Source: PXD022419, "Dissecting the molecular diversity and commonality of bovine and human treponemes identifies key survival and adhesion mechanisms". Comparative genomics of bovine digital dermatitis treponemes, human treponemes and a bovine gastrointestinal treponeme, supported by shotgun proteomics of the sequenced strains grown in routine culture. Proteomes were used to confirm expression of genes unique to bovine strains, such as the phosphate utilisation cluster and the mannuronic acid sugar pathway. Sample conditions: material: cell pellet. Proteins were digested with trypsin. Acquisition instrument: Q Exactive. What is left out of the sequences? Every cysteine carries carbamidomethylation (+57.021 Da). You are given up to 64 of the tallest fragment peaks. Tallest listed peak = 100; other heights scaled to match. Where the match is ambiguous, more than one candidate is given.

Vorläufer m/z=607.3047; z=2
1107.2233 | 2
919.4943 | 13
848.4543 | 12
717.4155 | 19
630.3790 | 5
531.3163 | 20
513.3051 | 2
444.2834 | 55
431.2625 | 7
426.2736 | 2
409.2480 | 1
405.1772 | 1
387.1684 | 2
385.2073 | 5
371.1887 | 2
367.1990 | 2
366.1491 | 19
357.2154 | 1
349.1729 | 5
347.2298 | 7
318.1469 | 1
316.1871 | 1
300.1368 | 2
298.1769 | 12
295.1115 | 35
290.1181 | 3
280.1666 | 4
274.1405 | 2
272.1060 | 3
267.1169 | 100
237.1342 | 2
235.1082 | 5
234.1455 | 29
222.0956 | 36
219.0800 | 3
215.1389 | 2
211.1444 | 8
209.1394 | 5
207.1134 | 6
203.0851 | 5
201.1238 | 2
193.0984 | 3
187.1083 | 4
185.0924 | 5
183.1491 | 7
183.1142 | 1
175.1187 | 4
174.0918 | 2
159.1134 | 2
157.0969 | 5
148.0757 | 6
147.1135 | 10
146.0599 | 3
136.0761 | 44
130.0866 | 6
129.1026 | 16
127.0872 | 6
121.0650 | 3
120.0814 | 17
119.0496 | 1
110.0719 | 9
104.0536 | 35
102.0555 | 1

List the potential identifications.
MYAMSVSPLSK
Est. probability: 0.99

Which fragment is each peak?
147.11 is y1, 234.15 is y2, 347.23 is y3, 444.28 is y4, 531.32 is y5, 630.38 is y6, 717.42 is y7, 848.45 is y8, 919.49 is y9, 295.11 is b2, 366.15 is b3, 129.10 is y1-H2O, 130.09 is y1-NH3, 426.27 is y4-H2O, 513.31 is y5-H2O, 267.12 is a2, 157.10 is internal SP-CO, 159.11 is internal SV-CO, 183.11 is internal LS-H2O, 183.15 is internal PL-CO, 185.09 is internal SP, 187.11 is internal SV, 201.12 is internal LS, 203.09 is internal AM, 207.11 is internal YA-CO, 211.14 is internal PL, 219.08 is internal MS, 235.11 is internal YA, 272.11 is internal AMS-H2O, 274.14 is internal SVS, 280.17 is internal SPL-H2O, 290.12 is internal AMS, 298.18 is internal SPL, 300.14 is internal MSV-H2O, 318.15 is internal MSV, 385.21 is internal SPLS, 104.05 is Imm-M, 136.08 is Imm-Y